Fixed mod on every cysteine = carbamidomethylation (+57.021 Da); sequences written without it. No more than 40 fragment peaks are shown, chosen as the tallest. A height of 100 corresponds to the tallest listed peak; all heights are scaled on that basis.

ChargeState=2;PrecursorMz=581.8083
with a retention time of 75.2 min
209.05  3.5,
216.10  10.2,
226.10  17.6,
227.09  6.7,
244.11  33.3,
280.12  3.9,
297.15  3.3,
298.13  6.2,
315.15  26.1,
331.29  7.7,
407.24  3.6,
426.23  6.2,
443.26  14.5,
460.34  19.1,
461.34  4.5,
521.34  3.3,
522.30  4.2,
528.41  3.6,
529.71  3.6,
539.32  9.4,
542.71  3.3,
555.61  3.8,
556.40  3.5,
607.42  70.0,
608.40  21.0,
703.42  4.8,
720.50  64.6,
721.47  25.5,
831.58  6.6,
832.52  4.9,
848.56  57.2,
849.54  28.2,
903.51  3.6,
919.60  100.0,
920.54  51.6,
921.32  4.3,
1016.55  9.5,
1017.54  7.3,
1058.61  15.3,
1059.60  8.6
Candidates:
  NEAQIFEALK | 0.99
Elemental formula: C52H83N13O17
Calculated mass: 1161.6030 Da
Matched intensity: 89%
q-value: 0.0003
Protein: Protein p97 cilium adhesin (P97, Q601L9)
Protein positions: 709-718
Observed mass: 1161.602 Da
Stretches of unproven order: N1-E2
Assignments: 216.10 a2; 226.10 b2-H2O; 244.11 b2; 297.15 b3-H2O; 298.13 b3-NH3; 315.15 b3; 331.29 y3; 426.23 b4-NH3; 443.26 b4; 460.34 y4; 461.34 y4 iso1; 528.41 a5; 539.32 b5-NH3; 607.42 y5; 608.40 y5 iso1; 720.50 y6; 721.47 y6 iso1; 831.58 y7-NH3; 848.56 y7; 849.54 y7 iso1; 903.51 b8; 919.60 y8; 920.54 y8 iso1; 1016.55 b9; 1017.54 b9 iso1

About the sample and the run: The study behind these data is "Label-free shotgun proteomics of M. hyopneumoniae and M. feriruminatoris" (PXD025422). The study's record names Mesomycoplasma hyopneumoniae 232 and Mycoplasma feriruminatoris. Sample details: strain: 232; material: cells; medium: Hayflick medium without glucose with 0.5% sodium pyruvate; time: 48 h growth. The digestion used trypsin. Spectra were acquired by CID fragmentation; the instrument was LTQ Orbitrap Velos. The fragment scans are low resolution (about ±0.5 m/z).